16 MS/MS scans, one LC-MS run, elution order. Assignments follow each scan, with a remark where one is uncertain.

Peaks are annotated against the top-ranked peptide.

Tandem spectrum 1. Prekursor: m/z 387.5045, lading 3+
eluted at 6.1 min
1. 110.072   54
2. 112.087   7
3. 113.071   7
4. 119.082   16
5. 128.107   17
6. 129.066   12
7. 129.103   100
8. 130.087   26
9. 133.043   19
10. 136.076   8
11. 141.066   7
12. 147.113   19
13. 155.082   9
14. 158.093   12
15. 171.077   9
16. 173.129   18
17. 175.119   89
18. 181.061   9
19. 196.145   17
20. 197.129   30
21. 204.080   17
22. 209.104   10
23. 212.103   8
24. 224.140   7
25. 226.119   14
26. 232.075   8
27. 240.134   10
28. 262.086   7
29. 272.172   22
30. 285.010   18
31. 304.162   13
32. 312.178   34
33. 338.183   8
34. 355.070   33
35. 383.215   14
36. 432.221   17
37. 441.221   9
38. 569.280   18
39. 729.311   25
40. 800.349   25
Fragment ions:
175.12 y1 +R
312.18 y2 +H
441.22 y3 +E
569.28 y4 +Q
729.31 y5 +C[Carbamidomethyl]
800.35 y6 +A
158.09 y1-NH3
173.13 a2
110.07 Imm-H
112.09 Imm-R-NH3
133.04 Imm-C(cam)
Ranking: {"VTC[Carbamidomethyl]AC[Carbamidomethyl]QEHR": "98%"}
PTMs: carbamidomethylation on C3 and carbamidomethylation on C5 | Elemental formula: C44H73N17O16S2 | Theoretical neutral mass: 1159.4863 Da | Protein match: Ras-related protein Rab-34 (Rab34, Q64008) | Measured neutral mass: 1159.492 Da

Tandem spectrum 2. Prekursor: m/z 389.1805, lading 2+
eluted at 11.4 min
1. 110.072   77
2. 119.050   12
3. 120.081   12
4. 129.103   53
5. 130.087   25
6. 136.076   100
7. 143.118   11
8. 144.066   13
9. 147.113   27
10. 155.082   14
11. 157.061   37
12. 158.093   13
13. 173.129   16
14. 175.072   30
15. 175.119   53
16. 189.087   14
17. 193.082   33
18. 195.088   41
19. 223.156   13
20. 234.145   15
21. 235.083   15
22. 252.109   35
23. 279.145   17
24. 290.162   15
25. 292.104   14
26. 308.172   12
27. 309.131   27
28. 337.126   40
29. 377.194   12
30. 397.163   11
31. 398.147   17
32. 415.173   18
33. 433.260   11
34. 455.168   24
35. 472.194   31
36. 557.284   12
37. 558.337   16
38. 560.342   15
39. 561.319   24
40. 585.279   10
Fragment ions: no ion series assigned
Ranking: unassigned
Measured neutral mass: 776.346 Da

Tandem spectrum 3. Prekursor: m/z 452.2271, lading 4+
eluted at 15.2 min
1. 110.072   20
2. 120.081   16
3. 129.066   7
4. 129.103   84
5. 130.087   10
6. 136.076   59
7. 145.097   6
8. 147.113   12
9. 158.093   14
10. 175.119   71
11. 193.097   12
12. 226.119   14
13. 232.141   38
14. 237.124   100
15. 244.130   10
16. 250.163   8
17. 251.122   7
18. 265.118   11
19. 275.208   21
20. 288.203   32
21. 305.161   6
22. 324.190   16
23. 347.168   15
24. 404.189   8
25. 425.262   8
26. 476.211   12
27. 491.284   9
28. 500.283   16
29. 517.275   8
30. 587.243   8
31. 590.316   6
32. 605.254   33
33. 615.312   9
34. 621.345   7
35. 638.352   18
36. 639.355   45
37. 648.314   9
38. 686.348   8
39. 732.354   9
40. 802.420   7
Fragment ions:
175.12 y1 +R
232.14 y2 +G
347.17 y3 +D
476.21 y4 +E
605.25 y5 +E
244.13 b2 +DK
158.09 y1-NH3
587.24 y5-H2O
226.12 b2-H2O
136.08 Imm-Y
Ranking: {"DKRPEGYNLKEEDGR": "90%"}
PTMs: none | Elemental formula: C75H120N24O28 | Theoretical neutral mass: 1804.8704 Da | Protein match: Serine/threonine-protein phosphatase 2A 55 kDa regulatory subunit B alpha isoform (Ppp2r2a, Q6P1F6) | Measured neutral mass: 1804.879 Da

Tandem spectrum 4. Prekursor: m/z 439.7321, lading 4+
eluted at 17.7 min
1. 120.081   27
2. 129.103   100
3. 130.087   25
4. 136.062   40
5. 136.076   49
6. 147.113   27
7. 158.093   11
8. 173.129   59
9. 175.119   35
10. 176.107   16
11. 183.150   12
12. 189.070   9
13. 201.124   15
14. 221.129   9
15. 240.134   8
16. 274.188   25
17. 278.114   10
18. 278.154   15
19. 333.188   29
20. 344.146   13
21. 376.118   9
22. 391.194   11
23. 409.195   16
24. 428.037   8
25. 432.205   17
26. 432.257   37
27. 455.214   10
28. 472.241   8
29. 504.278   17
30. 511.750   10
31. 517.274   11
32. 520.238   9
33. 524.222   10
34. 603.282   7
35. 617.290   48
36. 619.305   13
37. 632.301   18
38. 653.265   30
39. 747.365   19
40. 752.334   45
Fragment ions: no ion series assigned
Ranking: unidentified
Measured neutral mass: 1754.899 Da
Seems to contain ions of: KVEDMMK/2 at m/z 440.72, with y1 147.11, y2 278.15, y3 409.20, b4 472.24, y4 524.22, b5 603.28, y5 653.27, y6 752.33

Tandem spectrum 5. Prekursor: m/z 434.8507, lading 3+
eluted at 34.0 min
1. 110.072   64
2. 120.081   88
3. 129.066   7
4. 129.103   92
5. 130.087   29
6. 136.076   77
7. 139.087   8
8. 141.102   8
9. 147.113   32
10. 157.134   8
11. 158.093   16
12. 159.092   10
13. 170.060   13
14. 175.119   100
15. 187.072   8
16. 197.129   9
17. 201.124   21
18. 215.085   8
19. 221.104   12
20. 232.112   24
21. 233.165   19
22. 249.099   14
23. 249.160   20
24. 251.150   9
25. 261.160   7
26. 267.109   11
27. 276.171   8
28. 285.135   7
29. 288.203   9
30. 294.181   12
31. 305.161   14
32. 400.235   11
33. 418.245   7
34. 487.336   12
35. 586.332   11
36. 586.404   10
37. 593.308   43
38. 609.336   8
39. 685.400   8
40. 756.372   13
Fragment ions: no ion series assigned
Ranking: unknown
Measured neutral mass: 1301.530 Da

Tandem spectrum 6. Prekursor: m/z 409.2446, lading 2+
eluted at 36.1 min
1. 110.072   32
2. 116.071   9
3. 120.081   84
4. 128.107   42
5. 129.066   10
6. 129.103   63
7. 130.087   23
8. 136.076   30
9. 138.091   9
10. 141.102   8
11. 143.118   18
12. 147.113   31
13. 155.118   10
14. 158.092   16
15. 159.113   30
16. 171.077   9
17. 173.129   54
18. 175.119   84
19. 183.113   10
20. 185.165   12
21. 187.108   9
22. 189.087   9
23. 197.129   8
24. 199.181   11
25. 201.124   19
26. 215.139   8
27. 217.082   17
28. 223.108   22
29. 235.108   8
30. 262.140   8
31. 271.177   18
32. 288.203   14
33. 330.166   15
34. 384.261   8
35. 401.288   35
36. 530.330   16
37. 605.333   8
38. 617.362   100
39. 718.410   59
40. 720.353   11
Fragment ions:
175.12 y1 +R
288.20 y2 +L
401.29 y3 +L
530.33 y4 +E
617.36 y5 +S
718.41 y6 +T
201.12 b2 +VT
158.09 y1-NH3
271.18 y2-NH3
384.26 y3-NH3
183.11 b2-H2O
173.13 a2
171.08 int(TS-H2O)
189.09 int(TS)
217.08 int(SE)
330.17 int(SEL)
Ranking: {"VTSELLR": "98%"}
PTMs: none | Elemental formula: C35H64N10O12 | Theoretical neutral mass: 816.4705 Da | Protein match: Xaa-Pro aminopeptidase 1 (Xpnpep1, Q6P1B1) | Measured neutral mass: 816.475 Da

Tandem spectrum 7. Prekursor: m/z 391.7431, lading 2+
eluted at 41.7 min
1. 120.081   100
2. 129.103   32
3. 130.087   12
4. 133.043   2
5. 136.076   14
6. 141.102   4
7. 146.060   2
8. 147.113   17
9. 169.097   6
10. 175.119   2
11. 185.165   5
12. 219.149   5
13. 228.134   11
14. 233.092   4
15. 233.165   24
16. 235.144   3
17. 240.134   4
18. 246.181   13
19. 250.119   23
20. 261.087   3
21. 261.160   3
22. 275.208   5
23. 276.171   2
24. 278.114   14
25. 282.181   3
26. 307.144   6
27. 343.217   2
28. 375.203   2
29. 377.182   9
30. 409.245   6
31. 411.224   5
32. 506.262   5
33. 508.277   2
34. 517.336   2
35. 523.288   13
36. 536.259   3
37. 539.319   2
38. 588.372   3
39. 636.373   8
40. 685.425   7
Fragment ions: no ion series assigned
Ranking: unidentified
Measured neutral mass: 781.472 Da

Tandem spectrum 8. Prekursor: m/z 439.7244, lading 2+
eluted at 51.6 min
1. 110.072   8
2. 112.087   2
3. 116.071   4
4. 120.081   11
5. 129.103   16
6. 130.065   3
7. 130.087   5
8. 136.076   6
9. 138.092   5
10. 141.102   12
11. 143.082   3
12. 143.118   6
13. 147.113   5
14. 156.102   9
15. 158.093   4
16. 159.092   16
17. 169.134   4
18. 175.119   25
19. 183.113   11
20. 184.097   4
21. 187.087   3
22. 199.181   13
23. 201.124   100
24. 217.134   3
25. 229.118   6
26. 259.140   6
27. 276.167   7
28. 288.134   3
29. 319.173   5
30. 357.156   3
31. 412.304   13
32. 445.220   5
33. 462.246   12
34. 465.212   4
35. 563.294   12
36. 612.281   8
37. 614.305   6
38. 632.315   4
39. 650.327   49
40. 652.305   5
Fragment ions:
175.12 y1 +R
276.17 y2 +T
462.25 y3 +W
563.29 y4 +T
650.33 y5 +S
229.12 b2 +DL
158.09 y1-NH3
259.14 y2-NH3
445.22 y3-NH3
632.32 y5-H2O
201.12 a2
288.13 int(TW)
112.09 Imm-R-NH3
159.09 Imm-W
Ranking: {"DLSTWTR": "95%"}
PTMs: none | Elemental formula: C38H59N11O13 | Theoretical neutral mass: 877.4294 Da | Protein match: Beta-2-syntrophin (Sntb2, Q61235) | Measured neutral mass: 877.434 Da

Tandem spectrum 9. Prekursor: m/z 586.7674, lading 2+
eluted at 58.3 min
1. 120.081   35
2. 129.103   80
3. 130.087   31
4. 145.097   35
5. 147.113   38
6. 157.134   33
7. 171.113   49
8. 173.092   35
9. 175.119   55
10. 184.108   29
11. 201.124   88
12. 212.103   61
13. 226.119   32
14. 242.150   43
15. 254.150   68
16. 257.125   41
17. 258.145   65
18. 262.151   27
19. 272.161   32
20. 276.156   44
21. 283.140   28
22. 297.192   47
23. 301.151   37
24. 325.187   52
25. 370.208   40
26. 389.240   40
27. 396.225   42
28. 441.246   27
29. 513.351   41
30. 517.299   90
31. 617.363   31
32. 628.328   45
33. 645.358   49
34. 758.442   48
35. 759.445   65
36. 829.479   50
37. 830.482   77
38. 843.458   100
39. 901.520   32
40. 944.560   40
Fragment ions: no ion series assigned
Ranking: unassigned
Measured neutral mass: 1171.520 Da

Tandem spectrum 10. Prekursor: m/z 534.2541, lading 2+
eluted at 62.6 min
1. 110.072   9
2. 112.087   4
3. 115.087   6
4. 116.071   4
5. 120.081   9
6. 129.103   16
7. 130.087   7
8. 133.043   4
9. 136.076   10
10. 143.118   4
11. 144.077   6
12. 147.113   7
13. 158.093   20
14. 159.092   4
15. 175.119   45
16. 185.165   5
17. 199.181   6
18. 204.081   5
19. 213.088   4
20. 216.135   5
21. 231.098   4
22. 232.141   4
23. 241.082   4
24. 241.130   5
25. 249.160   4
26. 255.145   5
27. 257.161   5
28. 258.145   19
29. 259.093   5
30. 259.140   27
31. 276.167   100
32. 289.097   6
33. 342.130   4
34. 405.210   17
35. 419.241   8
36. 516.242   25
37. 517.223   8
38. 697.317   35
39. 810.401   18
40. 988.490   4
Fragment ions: no ion series assigned
Ranking: no peptide assigned
Measured neutral mass: 1066.494 Da

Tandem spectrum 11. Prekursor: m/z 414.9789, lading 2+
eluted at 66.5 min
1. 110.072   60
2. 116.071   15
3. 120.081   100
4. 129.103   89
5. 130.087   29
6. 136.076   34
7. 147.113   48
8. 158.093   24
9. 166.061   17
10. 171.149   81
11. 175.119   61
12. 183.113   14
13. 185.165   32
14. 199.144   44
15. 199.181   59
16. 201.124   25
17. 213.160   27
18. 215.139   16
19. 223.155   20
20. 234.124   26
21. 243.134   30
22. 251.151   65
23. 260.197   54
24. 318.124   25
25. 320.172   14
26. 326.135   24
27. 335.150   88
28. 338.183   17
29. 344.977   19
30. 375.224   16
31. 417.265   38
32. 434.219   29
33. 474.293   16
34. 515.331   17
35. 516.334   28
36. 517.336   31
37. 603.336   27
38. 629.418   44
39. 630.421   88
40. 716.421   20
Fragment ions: no ion series assigned
Ranking: none found
Measured neutral mass: 827.943 Da

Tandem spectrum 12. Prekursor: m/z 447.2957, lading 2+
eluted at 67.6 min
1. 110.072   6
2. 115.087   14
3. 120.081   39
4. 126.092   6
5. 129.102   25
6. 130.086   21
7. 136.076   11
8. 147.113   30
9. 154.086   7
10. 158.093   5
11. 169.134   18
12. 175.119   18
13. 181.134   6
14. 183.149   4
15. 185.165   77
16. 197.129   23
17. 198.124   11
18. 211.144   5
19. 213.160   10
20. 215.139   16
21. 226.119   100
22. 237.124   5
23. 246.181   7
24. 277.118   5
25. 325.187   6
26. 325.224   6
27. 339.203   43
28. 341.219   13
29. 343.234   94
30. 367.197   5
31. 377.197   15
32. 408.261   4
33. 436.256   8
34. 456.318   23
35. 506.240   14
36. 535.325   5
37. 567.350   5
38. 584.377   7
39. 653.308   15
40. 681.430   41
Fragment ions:
147.11 y1 +K
246.18 y2 +V
343.23 y3 +P
456.32 y4 +I
584.38 y5 +Q
681.43 y6 +P
341.22 y6++
213.16 b2 +VL
129.10 y1-H2O
130.09 y1-NH3
325.22 y3-H2O
567.35 y5-NH3
185.17 a2
169.13 int(PV-CO)
183.15 int(LP-CO)
197.13 int(PV)
198.12 int(PQ-CO)
211.14 int(LP)
226.12 int(PQ)
339.20 int(LPQ)
436.26 int(PQIP)
535.33 int(PQIPV)
Ranking: {"VLPQIPVK": "95%"}
PTMs: none | Elemental formula: C43H76N10O10 | Theoretical neutral mass: 892.5746 Da | Protein match: N-acetylglucosamine-6-phosphate deacetylase (Amdhd2, Q8JZV7) | Measured neutral mass: 892.577 Da

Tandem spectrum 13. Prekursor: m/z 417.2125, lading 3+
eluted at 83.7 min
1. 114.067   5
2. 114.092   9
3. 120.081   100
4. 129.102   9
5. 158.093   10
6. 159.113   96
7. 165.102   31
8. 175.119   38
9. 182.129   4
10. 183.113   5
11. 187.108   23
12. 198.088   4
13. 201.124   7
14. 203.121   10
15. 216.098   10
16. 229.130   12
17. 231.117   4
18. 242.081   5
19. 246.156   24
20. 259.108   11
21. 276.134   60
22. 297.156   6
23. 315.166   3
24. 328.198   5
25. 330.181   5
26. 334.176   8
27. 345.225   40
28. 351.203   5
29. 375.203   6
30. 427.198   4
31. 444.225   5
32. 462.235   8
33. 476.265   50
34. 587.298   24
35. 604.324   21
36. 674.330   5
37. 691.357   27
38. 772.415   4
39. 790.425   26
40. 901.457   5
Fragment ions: no ion series assigned
Ranking: unknown
Measured neutral mass: 1248.616 Da

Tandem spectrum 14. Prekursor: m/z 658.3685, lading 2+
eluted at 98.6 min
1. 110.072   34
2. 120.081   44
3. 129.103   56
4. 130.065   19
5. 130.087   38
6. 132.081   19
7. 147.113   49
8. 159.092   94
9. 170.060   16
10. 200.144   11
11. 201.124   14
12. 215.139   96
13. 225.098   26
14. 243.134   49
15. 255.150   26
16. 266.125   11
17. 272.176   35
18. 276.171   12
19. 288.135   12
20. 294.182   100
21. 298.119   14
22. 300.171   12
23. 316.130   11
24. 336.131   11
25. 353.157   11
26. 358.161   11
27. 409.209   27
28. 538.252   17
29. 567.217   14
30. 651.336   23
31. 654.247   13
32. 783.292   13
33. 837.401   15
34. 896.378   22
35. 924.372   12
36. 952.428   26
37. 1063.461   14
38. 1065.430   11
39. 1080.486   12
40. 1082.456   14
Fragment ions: no ion series assigned
Ranking: no reliable match
Measured neutral mass: 1314.722 Da
Seems to contain ions of: IEWLESHQDADIEDFK/3 at m/z 658.98, with y1 147.11, b2 243.13, y2 294.18, y3 409.21, y4 538.25, y5 651.34, y7 837.40, y8 952.43, y9 1080.49

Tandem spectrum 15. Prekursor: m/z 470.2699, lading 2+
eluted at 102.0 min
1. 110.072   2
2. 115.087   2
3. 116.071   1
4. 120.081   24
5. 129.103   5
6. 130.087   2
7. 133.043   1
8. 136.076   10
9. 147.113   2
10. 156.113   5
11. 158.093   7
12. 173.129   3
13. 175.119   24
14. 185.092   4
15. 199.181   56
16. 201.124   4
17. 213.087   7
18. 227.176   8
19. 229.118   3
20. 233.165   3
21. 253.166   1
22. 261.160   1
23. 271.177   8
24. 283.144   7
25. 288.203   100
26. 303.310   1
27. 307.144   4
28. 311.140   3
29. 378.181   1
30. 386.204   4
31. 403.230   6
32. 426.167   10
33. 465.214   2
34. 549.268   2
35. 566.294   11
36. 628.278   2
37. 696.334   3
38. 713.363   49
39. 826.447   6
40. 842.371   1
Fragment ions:
175.12 y1 +R
288.20 y2 +L
403.23 y3 +D
566.29 y4 +Y
713.36 y5 +F
826.45 y6 +I
227.18 b2 +LI
158.09 y1-NH3
271.18 y2-NH3
386.20 y3-NH3
549.27 y4-NH3
696.33 y5-NH3
199.18 a2
201.12 int(DL-CO)
229.12 int(DL)
233.17 int(IF-CO)
261.16 int(IF)
283.14 int(FY-CO)
311.14 int(FY)
426.17 int(FYD)
120.08 Imm-F
136.08 Imm-Y
Ranking: {"LIFYDLR": "95%"}
PTMs: none | Elemental formula: C46H70N10O11 | Theoretical neutral mass: 938.5226 Da | Measured neutral mass: 938.525 Da

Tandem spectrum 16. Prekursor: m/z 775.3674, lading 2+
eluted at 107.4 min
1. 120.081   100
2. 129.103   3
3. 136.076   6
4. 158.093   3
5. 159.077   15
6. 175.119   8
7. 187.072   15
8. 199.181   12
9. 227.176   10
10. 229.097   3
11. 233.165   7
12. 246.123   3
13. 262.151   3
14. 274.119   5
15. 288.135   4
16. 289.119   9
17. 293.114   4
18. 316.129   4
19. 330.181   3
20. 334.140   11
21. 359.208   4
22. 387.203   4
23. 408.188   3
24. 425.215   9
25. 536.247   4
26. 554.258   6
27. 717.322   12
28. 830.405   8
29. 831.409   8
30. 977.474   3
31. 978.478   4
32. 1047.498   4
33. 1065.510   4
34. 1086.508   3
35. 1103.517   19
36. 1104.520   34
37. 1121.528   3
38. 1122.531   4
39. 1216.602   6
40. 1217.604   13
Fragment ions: no ion series assigned
Ranking: none found
Measured neutral mass: 1548.720 Da

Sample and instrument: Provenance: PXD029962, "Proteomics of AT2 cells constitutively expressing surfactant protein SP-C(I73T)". The sample material stems from Mus musculus. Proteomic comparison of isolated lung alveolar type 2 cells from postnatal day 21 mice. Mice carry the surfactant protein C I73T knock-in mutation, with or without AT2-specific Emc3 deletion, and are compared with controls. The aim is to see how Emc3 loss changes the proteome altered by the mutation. Sample details: strain: C57BL/6J; material: isolated lung alveolar type 2 cells; genotype: Sftpc I73T knock-in (I73T/CreERT). Enzyme: trypsin. Peptides were fragmented with HCD and the spectra were recorded on Q Exactive HF.